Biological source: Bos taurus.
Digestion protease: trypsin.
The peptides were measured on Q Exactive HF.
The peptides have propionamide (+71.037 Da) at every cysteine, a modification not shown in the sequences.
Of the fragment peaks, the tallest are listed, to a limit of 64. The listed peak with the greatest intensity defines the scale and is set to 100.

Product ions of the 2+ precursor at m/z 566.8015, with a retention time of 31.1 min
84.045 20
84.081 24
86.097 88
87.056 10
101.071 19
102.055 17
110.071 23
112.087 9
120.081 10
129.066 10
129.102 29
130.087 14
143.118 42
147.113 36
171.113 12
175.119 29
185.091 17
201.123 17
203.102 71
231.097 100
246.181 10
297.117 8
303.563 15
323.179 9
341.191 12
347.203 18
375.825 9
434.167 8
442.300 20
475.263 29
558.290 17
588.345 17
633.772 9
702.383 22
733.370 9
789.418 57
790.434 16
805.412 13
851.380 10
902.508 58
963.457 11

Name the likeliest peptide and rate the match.
1) TELSNLQTAR (confidence 99%)

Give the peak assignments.
84.045 = immonium E-H2O | 86.097 = immonium L/I | 87.056 = immonium N | 101.071 = immonium Q | 102.055 = immonium E | 112.087 = immonium R-NH3 | 175.119 = y1 | 201.123 = int. LS | 203.102 = a2 | 231.097 = b2 | 347.203 = y3 | 475.263 = y4 | 558.290 = prec-NH3++ | 588.345 = y5 | 702.383 = y6 | 789.418 = y7 | 902.508 = y8